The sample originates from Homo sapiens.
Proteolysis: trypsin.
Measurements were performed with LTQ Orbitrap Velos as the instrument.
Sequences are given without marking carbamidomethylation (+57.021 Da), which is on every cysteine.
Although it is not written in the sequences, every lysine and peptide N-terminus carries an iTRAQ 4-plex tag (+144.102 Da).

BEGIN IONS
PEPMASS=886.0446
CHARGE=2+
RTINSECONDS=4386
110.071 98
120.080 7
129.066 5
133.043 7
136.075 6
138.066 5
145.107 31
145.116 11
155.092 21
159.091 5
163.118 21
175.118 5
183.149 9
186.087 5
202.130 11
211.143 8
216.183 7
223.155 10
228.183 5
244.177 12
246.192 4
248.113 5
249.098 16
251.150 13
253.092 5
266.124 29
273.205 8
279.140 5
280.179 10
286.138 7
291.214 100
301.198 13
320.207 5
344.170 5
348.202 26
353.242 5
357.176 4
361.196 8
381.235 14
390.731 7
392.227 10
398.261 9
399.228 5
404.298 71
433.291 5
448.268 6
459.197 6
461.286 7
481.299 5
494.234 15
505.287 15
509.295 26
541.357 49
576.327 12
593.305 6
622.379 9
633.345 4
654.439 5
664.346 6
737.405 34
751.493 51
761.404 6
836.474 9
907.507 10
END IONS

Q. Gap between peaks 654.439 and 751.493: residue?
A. The observed gap, 97.054, agrees with the residue mass of proline (P), 97.053.

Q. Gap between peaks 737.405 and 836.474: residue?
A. The gap comes to 99.069. The residue that fits is valine (V), residue mass 99.068.

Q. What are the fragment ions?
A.
291.214,y1+ +K
404.298,y2+ +L
541.357,y3+ +H
654.439,y4+ +L
751.493,y5+ +P
244.177,b1+ +V
381.235,b2+ +H
509.295,b3+ +Q
622.379,b4+ +L
737.405,b5+ +D
836.474,b6+ +V
907.507,b7+ +A
273.205,y1-H2O+
216.183,a1+
353.242,a2+
481.299,a3+
183.149,int(IP-CO)
211.143,int(IP)
223.155,int(LH-CO)
251.150,int(LH)
266.124,int(HQ)
286.138,int(DVA)
348.202,int(PLH)
357.176,int(QLD)
399.228,int(LDVA)
461.286,int(IPLH)
494.234,int(HQLD)
110.071,imm H
145.107,cleaved tag

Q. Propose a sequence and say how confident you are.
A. VHQLDVAIPLHLK - 99%

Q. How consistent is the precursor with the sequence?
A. By calculation the m/z is 886.0453, which means an error of -0.7 ppm.

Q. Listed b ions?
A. b1, b2, b3, b4, b5, b6 and b7.

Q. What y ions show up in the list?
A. y1, y2, y3, y4 and y5.